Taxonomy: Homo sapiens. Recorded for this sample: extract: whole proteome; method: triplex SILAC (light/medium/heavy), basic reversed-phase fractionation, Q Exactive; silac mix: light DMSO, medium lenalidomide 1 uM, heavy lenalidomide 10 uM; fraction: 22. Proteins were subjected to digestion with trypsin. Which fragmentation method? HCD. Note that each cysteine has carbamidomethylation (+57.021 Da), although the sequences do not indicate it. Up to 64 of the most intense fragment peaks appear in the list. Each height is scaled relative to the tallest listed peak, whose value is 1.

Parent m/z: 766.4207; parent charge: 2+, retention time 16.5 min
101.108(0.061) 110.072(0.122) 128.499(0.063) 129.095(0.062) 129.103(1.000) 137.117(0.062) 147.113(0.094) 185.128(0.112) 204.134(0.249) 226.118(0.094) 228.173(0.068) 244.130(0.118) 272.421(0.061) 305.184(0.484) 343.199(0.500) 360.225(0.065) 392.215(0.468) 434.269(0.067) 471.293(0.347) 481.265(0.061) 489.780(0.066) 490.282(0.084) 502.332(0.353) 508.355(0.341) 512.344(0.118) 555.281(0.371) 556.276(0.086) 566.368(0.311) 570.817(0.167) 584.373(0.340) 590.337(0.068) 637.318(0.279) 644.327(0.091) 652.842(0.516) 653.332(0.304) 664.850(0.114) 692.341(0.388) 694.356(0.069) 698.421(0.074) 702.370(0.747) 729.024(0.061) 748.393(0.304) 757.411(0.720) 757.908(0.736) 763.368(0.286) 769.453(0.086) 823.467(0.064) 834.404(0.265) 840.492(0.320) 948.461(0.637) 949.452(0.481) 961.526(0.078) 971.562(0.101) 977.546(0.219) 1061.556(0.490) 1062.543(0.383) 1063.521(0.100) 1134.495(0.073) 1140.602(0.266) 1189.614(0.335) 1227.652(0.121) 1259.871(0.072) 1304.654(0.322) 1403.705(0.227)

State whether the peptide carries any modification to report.
No, there is none to report.

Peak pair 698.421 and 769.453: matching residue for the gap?
Gap of 71.032 observed, consistent with residue mass 71.037 for alanine (A).

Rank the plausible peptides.
  KVDKLNAAHYSTGK (prob. 99%)

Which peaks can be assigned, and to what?
129.103 is y1-H2O, 702.370 is y13^2, 757.908 is precursor-NH3^2, 757.411 is precursor-H2O^2, 948.461 is y9, 652.842 is y12^2, 343.199 is b3, 1061.556 is y10, 305.184 is y3, 392.215 is y4, 692.341 is y6, 555.281 is y5, 471.293 is b4, 584.373 is b5, 1189.614 is y11, 1304.654 is y12, 840.492 is b8, 566.368 is b5-H2O, 763.368 is y7, 1140.602 is b10, 834.404 is y8, 204.134 is y2, 1403.705 is y13, 977.546 is b9, 570.817 is b10^2, 110.072 is imm H, 1227.652 is b11, 244.130 is int. DK, 664.850 is b12^2, 147.113 is y1, 644.327 is y12-NH3^2, 769.453 is b7, 698.421 is b6, 228.173 is b2, 823.467 is b8-NH3, 101.108 is a1